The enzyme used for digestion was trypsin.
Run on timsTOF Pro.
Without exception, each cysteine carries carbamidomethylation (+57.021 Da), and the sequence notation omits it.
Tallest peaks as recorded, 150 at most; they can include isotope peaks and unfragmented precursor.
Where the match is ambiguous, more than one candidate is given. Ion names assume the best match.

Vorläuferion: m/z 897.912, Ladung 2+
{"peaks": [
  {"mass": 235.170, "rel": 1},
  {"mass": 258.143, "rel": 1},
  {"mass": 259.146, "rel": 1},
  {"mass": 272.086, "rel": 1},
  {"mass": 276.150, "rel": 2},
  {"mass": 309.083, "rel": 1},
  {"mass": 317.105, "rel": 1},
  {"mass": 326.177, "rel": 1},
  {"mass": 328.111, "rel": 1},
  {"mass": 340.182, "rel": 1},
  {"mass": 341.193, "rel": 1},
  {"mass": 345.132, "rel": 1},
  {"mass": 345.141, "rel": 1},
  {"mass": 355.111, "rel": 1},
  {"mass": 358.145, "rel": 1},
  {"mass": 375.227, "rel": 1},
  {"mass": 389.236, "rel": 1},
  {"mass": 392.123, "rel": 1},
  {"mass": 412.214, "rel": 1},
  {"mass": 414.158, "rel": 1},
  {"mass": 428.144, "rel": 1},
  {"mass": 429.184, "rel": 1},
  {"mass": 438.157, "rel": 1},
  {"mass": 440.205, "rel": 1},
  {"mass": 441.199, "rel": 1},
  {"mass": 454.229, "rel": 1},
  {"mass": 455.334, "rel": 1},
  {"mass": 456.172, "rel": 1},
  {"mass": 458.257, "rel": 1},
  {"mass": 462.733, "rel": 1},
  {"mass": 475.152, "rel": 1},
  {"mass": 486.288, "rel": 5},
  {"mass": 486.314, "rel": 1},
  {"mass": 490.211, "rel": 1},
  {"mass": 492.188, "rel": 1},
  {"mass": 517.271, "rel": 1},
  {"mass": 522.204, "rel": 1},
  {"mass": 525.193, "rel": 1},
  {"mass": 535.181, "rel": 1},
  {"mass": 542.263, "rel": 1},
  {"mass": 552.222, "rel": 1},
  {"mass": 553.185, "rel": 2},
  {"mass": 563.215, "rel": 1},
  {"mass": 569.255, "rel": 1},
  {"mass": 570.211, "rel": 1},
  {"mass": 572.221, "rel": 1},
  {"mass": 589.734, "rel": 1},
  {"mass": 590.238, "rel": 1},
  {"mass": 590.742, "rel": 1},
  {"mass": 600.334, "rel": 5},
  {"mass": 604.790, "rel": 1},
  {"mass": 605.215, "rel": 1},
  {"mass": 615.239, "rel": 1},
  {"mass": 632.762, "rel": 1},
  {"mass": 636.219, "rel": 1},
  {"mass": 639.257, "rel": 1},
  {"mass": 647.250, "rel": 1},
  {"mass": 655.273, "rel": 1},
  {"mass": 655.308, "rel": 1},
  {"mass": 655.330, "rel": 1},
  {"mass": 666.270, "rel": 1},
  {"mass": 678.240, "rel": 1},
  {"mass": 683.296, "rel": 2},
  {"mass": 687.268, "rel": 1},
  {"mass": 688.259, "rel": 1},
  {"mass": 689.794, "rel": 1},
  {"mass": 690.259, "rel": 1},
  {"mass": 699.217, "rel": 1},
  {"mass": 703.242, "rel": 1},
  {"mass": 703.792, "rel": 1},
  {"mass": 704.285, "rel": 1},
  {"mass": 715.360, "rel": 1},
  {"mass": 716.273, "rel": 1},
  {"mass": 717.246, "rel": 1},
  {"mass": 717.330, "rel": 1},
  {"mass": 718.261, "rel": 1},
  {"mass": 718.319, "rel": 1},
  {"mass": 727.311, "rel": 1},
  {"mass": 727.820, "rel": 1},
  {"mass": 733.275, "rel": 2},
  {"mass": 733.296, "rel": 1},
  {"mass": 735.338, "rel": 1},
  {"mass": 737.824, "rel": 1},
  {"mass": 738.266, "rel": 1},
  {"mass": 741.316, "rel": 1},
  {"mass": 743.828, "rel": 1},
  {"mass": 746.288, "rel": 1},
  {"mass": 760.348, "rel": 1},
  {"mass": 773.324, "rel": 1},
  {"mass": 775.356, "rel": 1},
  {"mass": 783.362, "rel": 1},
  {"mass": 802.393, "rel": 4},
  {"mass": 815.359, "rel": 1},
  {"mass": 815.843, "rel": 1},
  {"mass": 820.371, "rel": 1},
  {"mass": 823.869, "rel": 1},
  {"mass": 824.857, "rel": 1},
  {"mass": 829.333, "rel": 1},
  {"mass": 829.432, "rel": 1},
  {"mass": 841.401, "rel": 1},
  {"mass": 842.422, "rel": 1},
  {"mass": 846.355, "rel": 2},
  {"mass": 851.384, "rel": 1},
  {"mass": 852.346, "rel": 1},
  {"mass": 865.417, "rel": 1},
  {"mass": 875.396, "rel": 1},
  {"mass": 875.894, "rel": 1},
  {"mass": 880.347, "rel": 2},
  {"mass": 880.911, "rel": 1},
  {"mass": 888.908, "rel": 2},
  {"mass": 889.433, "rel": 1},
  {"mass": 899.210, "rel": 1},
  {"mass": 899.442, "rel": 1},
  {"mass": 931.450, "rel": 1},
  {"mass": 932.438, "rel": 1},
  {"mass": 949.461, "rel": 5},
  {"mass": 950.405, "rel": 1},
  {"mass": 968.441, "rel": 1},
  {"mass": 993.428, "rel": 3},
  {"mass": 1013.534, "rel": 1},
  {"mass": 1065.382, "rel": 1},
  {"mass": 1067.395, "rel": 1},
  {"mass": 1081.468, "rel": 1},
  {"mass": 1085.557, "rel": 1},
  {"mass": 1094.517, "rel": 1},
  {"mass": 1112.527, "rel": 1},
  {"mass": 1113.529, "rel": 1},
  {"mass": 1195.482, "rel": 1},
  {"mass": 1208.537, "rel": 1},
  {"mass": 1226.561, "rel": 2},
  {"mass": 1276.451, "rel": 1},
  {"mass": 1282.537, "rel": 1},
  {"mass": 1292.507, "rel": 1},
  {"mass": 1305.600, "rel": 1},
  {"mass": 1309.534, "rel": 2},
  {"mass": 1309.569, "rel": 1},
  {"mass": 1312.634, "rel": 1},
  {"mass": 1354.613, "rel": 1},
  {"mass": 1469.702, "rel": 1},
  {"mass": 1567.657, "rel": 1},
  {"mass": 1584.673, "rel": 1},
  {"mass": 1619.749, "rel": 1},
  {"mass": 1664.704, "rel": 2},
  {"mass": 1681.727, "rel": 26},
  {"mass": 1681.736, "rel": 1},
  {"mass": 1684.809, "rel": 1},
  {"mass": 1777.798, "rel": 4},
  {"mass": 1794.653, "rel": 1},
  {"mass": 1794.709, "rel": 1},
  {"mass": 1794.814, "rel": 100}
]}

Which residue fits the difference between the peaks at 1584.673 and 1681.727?
It works out to 97.054, which fits proline (P) (residue mass 97.053).

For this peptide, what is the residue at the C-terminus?
K, lysine.

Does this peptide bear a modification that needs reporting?
The answer is no.

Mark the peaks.
y3+ +LEK: 389.24
y4+ +P: 486.29
y5+ +N: 600.33
y6+ +D: 715.36
y7+ +S: 802.39
y8+ +F: 949.46
y9+ +Y: 1112.53
y10+ +N: 1226.56
y11+ +Q: 1354.61
y13+ +DD: 1584.67
y14+ +P: 1681.73
b4+: 441.20
b5+ +Q: 569.26
b6+ +N: 683.30
b7+ +Y: 846.36
b8+ +F: 993.43
b10+ +SD: 1195.48
b11+ +N: 1309.53
y2-H2O+: 258.14
y8-H2O+: 931.45
y8-NH3+: 932.44
y9-H2O+: 1094.52
y13-NH3+: 1567.66
y14-NH3+: 1664.70
b5-NH3+: 552.22
b6-NH3+: 666.27
b7-NH3+: 829.33
b11-NH3+: 1292.51
precursor-H2O++: 888.91
precursor+: 1794.81
int. SDN: 317.11
int. PDD: 328.11
int. SDNP: 414.16
int. NPLE: 454.23
int. PDDQ: 456.17
int. PDDQN: 570.21
int. PDDQNY: 733.28
y9+ isotope: 1113.53

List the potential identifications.
IPDDQNYFSDNPLEK (0.99)

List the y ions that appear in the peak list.
y3, y4, y5, y6, y7, y8, y9, y10, y11, y13 and y14.

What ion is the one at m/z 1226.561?
m/z: 1226.561 | Ion: y10+ | Description: the last 10 residues (NYFSDNPLEK), charge 1+

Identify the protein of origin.
Complement component c3a, duplicate 5 (A0A8C2CA72, Cyprinus carpio), residues 101 to 115; number of other genes with the same peptide: 21.

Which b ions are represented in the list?
b4, b5, b6, b7, b8, b10 and b11.